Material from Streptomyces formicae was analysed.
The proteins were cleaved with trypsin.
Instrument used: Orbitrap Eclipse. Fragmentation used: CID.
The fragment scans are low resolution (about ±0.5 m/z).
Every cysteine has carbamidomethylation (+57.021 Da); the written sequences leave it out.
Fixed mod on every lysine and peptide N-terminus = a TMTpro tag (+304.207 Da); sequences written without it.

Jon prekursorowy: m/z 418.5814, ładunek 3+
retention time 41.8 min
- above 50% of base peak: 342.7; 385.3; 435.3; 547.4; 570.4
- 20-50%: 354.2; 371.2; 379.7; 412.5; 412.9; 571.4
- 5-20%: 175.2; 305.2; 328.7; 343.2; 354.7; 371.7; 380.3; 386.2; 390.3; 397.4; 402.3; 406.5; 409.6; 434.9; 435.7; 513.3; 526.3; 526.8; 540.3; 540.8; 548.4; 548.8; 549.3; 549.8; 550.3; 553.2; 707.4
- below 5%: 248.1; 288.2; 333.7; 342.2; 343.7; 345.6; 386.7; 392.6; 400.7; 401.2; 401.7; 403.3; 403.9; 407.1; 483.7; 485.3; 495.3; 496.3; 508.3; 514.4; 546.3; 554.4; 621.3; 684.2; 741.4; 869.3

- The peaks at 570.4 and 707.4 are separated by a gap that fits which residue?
  The difference is 137.0, which corresponds to histidine (H), residue mass 137.1.

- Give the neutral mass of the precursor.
  1252.722 Da; that is (m/z − 1.00728) times 3.

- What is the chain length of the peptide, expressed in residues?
  Peptide length = 8 residues.

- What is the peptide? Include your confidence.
  LEHGQPIR
Confidence in the match: high, 99%

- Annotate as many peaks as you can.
  - y1, 175.2
- b3(2+), 342.7
- y6(2+), 354.2
- b4(2+), 371.2
- y3, 385.3
- y3 13C, 386.2
- a1, 390.3
- p-H2O(3+), 412.9
- b5(2+), 435.3
- b6(2+), 483.7
- y4-NH3, 496.3
- y4, 513.3
- y4 13C, 514.4
- b7(2+), 540.3
- b2, 547.4
- b2 13C, 548.4
- y5, 570.4
- y5 13C, 571.4
- y6, 707.4
- b4, 741.4

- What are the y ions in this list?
  y1, y3, y4, y5 and y6.